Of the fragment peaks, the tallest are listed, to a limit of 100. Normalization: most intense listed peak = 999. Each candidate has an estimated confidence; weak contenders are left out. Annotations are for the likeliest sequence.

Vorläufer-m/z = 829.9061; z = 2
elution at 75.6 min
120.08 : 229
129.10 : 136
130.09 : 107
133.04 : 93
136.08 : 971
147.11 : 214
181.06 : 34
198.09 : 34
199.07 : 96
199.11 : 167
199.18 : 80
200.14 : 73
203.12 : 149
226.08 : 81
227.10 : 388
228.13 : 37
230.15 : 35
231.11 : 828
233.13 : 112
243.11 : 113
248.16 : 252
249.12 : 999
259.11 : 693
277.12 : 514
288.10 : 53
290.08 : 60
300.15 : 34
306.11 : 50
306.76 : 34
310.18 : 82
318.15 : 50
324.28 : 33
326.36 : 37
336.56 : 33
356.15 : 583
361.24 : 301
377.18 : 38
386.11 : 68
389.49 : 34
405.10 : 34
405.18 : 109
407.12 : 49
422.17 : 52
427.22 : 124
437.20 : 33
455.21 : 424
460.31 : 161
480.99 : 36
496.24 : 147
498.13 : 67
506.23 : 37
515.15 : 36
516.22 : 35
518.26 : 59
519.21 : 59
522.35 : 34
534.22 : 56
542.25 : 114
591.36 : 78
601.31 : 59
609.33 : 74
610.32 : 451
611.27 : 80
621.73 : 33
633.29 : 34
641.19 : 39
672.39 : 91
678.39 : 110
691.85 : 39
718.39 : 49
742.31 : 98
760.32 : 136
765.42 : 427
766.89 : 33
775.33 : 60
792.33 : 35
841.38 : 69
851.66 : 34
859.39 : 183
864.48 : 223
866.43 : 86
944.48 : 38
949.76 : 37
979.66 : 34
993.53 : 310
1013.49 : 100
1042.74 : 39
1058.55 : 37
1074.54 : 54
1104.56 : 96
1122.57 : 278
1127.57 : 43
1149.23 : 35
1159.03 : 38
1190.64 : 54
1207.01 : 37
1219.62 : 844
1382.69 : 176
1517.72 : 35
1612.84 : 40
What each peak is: 147.11 y1; 248.16 y2; 361.24 y3; 460.31 y4; 591.36 y5; 678.39 y6; 765.42 y7; 864.48 y8; 993.53 y9; 1122.57 y10; 1219.62 y11; 610.32 y11(2+); 1382.69 y12; 691.85 y12(2+); 277.12 b2; 129.10 y1-18; 130.09 y1-17; 230.15 y2-18; 1104.56 y10-18; 601.31 y11-18(2+); 259.11 b2-18; 422.17 b3-18; 249.12 a2; 199.11 int(PE-28); 227.10 int(PE); 288.10 int(SSM-18); 306.11 int(SSM); 318.15 int(SMV); 356.15 int(PEE); 405.18 int(VSSM); 455.21 int(PEEV); 519.21 int(YPEE); 542.25 int(PEEVS); 120.08 Imm-F; 136.08 Imm-Y
Rank 1: [Acetyl]-SFYPEEVSSMVLTK (prob. 0.99)
PTMs: acetylation on the N-terminus | Monoisotopic mass: 1657.7909 Da | Error: +4.0 ppm | Explained intensity: 68% | Bond coverage: 12 of 13 | Precursor neutral mass: 1657.798 Da | Residues whose order the peaks leave open: S1-F2

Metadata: This sample is of Homo sapiens origin. The enzyme used for digestion was trypsin. For these spectra the fragmentation method was HCD.